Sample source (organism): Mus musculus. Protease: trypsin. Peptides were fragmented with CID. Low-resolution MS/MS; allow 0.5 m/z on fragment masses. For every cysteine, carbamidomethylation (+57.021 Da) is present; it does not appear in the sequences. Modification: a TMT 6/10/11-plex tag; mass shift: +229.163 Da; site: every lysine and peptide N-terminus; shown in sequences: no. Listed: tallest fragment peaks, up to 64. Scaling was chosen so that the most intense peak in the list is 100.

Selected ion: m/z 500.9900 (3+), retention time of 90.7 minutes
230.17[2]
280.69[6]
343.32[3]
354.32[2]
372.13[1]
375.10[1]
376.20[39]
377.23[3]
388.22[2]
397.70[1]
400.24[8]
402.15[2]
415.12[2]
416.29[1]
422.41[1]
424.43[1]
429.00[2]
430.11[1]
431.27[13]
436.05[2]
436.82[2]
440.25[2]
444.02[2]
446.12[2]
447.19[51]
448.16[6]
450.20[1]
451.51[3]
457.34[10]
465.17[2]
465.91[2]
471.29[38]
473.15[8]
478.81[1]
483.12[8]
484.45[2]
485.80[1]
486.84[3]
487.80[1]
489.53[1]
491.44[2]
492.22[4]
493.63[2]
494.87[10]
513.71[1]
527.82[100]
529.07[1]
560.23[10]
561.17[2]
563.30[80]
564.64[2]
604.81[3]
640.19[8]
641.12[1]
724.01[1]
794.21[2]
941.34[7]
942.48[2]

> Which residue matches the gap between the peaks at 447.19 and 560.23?
The gap amounts to 113.04; the matching residue is leucine or isoleucine (L/I) at residue mass 113.08.

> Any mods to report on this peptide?
The answer is no.

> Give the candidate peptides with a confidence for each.
PLSLPGFLAK
Confidence in the match: 0.99

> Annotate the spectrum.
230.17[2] [?]
280.69[6] [y3++]
343.32[3] [?]
354.32[2] [y4++]
372.13[1] [?]
375.10[1] [?]
376.20[39] [y1]
377.23[3] [y1 iso1]
388.22[2] [?]
397.70[1] [?]
400.24[8] [?]
402.15[2] [?]
415.12[2] [?]
416.29[1] [?]
422.41[1] [?]
424.43[1] [?]
429.00[2] [?]
430.11[1] [?]
431.27[13] [y6++]
436.05[2] [?]
436.82[2] [?]
440.25[2] [?]
444.02[2] [?]
446.12[2] [?]
447.19[51] [y2]
448.16[6] [y2 iso1]
450.20[1] [?]
451.51[3] [?]
457.34[10] [?]
465.17[2] [?]
465.91[2] [?]
471.29[38] [b7++]
473.15[8] [?]
478.81[1] [?]
483.12[8] [?]
484.45[2] [?]
485.80[1] [?]
486.84[3] [?]
487.80[1] [?]
489.53[1] [?]
491.44[2] [?]
492.22[4] [?]
493.63[2] [?]
494.87[10] [precursor-H2O+++]
513.71[1] [?]
527.82[100] [b8++]
529.07[1] [?]
560.23[10] [y3]
561.17[2] [y3 iso1]
563.30[80] [b9++]
564.64[2] [?]
604.81[3] [?]
640.19[8] [b4]
641.12[1] [b4 iso1]
724.01[1] [?]
794.21[2] [?]
941.34[7] [b7]
942.48[2] [b7 iso1]

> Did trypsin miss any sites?
None present.

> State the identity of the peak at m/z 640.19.
The ion b4 accounts for m/z 640.19: the first 4 residues (PLSL), charge 1+.